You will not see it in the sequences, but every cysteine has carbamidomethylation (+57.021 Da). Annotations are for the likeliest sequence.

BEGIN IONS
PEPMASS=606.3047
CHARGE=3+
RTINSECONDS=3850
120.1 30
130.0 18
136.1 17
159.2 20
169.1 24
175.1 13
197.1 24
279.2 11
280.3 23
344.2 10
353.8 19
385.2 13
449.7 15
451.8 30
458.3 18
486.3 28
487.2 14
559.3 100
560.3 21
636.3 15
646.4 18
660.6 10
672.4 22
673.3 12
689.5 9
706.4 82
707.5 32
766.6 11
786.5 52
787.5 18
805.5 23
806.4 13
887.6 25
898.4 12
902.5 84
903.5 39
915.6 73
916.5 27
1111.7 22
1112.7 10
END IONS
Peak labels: 120.1: immonium F | 159.2: immonium W | 175.1: y1 | 280.3: y5++ | 353.8: y6++ | 385.2: b3 | 451.8: y8++ | 458.3: b7++ or a4 | 486.3: b4 | 559.3: y5 | 560.3: y5 isotope | 672.4: b5 | 673.3: b5 isotope | 689.5: y6-NH3 | 706.4: y6 | 707.5: y6 isotope | 786.5: b6 or b13++ | 805.5: y7 | 806.4: y7 isotope | 902.5: y8 | 903.5: y8 isotope | 915.6: b7 | 916.5: b7 isotope | 1111.7: b9 | 1112.7: b9 isotope
Proposed peptides: {"RDLTWNEPVFPESAR": "confident"}
Formula: C81H121N23O25
Error: +1.0 ppm
Bond coverage: 8 of 14
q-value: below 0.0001
Protein match: Kinesin motor domain-containing protein (TGME49_267370, S8EYX5)
Species: Toxoplasma gondii
Residues the ladder does not order: R1-L3, N6-E7, P11-A14

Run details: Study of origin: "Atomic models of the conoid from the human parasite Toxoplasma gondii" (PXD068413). Taxon: Toxoplasma gondii. Enzyme: trypsin. The spectra were recorded on Orbitrap Eclipse. The fragment scans are low resolution (about ±0.5 m/z).